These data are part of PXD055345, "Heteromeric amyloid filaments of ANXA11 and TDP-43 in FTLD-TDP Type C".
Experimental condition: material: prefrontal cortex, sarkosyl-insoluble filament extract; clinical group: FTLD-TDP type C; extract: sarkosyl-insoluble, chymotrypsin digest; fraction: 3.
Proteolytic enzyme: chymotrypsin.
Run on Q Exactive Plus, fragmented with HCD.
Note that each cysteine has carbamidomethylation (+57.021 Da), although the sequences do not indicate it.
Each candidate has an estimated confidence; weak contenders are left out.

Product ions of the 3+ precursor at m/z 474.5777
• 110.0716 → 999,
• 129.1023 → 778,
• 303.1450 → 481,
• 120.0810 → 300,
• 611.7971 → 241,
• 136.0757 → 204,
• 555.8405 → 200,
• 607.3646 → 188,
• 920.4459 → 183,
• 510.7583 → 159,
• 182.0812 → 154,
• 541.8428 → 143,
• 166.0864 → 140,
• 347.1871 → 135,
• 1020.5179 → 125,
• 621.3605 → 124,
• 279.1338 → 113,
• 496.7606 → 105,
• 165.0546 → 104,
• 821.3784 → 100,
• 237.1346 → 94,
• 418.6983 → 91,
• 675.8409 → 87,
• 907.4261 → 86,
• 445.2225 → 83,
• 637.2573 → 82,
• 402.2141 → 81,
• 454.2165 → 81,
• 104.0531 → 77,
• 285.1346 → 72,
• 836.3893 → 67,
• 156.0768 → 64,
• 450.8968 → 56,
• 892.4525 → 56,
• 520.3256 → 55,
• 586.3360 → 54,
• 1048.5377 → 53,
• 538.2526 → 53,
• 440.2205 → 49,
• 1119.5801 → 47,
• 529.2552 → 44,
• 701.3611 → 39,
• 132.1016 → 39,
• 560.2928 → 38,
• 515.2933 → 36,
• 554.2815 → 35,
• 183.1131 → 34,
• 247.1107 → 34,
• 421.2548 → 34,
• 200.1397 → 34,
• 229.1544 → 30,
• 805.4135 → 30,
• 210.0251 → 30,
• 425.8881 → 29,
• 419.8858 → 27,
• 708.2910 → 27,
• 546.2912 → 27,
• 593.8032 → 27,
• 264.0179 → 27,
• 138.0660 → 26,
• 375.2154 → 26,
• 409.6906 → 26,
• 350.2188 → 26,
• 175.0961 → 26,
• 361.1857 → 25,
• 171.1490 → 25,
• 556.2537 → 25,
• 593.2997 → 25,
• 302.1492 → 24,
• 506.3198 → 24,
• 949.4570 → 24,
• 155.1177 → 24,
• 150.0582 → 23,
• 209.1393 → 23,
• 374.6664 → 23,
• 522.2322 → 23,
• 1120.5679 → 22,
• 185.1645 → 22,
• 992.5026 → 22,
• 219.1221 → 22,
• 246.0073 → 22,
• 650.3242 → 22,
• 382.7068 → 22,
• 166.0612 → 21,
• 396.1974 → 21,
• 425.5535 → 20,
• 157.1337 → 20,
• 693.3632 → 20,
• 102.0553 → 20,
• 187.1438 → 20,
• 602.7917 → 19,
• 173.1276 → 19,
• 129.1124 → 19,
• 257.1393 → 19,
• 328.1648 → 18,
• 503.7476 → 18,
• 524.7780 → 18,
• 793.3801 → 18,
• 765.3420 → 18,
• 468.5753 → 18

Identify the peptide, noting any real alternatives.
AKDRSYDALVHF
How sure: 99%

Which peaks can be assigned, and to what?
110.07: H immonium, 303.15: y2, 120.08: F immonium, 611.80: y10^2, 136.08: Y immonium, 510.76: b9^2, 166.09: y1, 1020.52: b9, 237.13: VH internal, 418.70: b7^2, 675.84: y11^2, 907.43: b8, 402.21: y3, 454.22: b8^2, 285.13: y2-H2O, 836.39: b7, 450.90: y11^3, 586.34: y5, 1119.58: b10, 701.36: y6, 560.29: b10^2, 515.29: y4, 554.28: y9^2, 183.11: b2-NH3, 421.25: ALVH internal, 200.14: b2, 409.69: b7-H2O^2, 350.22: LVH internal, 361.19: b6^2, 209.14: VH-CO internal, 522.23: DRSY internal, 602.79: y10-H2O^2, 129.11: R immonium, 468.58: p-H2O^3